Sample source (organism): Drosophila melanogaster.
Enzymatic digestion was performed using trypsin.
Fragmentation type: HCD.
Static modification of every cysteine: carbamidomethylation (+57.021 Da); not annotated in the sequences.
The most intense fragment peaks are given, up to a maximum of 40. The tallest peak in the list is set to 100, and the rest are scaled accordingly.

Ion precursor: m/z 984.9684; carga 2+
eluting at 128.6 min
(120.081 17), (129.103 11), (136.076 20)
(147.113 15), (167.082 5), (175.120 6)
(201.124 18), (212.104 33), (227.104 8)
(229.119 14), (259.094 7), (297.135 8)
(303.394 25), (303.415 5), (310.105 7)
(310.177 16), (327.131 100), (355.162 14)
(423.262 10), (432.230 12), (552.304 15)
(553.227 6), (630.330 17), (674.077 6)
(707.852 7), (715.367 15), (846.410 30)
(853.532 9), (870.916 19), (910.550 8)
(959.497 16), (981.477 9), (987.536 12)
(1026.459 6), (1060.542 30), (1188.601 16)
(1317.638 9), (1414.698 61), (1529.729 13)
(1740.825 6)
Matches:
* VEPNDPEQTIMYELYK: 99%
Formula: C88H133N19O30S | Precursor mass error: +1.8 ppm | Cleavages seen: 13 of 15 | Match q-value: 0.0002 | From protein: LD44914p (Dmel\CG1635, Q95TK5) | Order not shown by the fragments: V1-E2, P3-N4
Matched peaks:
(120.081 17) ?, (129.103 11) y1-H2O, (136.076 20) imm(Y)
(147.113 15) y1, (167.082 5) ?, (175.120 6) ?
(201.124 18) a2, (212.104 33) int. PN, (227.104 8) int. EP
(229.119 14) b2, (259.094 7) ?, (297.135 8) ?
(303.394 25) ?, (303.415 5) ?, (310.105 7) ?
(310.177 16) y2, (327.131 100) int. PND, (355.162 14) int. PEQ
(423.262 10) y3, (432.230 12) ?, (552.304 15) y4
(553.227 6) int. PNDPE, (630.330 17) ?, (674.077 6) ?
(707.852 7) y11²⁺, (715.367 15) y5, (846.410 30) y6
(853.532 9) ?, (870.916 19) y14²⁺, (910.550 8) ?
(959.497 16) y7, (981.477 9) ?, (987.536 12) ?
(1026.459 6) ?, (1060.542 30) y8, (1188.601 16) y9
(1317.638 9) y10, (1414.698 61) y11, (1529.729 13) y12
(1740.825 6) y14